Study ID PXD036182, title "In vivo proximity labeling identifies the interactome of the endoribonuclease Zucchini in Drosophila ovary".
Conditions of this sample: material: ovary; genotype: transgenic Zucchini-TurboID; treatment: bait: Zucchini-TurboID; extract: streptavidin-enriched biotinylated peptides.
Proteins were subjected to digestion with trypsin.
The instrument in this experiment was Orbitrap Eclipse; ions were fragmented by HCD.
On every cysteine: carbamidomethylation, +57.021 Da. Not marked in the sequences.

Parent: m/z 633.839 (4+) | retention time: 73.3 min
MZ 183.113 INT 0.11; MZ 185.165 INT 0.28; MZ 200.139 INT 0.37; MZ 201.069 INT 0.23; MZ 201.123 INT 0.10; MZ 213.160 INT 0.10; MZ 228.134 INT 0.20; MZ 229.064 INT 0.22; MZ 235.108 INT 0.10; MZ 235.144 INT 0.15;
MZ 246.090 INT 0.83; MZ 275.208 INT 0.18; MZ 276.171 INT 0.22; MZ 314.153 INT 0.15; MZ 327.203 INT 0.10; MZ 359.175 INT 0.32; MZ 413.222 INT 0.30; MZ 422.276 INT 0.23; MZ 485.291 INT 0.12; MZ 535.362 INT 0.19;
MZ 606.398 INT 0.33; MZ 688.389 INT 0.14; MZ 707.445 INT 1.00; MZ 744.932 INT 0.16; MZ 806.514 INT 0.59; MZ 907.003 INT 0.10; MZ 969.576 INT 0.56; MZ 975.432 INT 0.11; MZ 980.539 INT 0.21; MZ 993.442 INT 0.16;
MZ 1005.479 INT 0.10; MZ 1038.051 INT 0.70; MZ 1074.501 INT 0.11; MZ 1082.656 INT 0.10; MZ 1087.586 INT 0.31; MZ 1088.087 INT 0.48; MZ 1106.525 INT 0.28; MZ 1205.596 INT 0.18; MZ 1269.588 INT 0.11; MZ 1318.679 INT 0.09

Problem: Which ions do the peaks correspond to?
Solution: 183.11 internal-SL-18, 185.17 internal-LV-28, 200.14 internal-NL-28, 201.12 internal-SL, 213.16 internal-LV, 228.13 internal-NL, 229.06 b2-17, 235.11 internal-FS, 246.09 b2, 275.21 y2, 276.17 internal-FK, 327.20 internal-NLV, 359.18 b3, 422.28 y3, 485.29 y8^2, 535.36 y4, 606.40 y5, 707.45 y6, 806.51 y7, 907.00 y15^2, 969.58 y8, 980.54 y16^2, 1005.48 b8, 1038.05 y17^2, 1082.66 y9, 1087.59 y18^2, 1088.09 y18^2+i

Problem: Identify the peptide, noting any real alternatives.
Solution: MNLVDFERPNFSLYVTALFKK
Estimated probability: 0.99

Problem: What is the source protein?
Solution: Heparanase (Dmel\CG14309, Q9VE79), residues 284 to 304.

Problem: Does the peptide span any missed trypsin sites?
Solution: It contains 1, located after K20.

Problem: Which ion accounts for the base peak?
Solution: The m/z 707.445 peak is y6, meaning the last 6 residues (TALFKK), charge 1+.

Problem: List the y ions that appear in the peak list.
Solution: y2, y3, y4, y5, y6, y7, y8, y9, y15, y16, y17 and y18.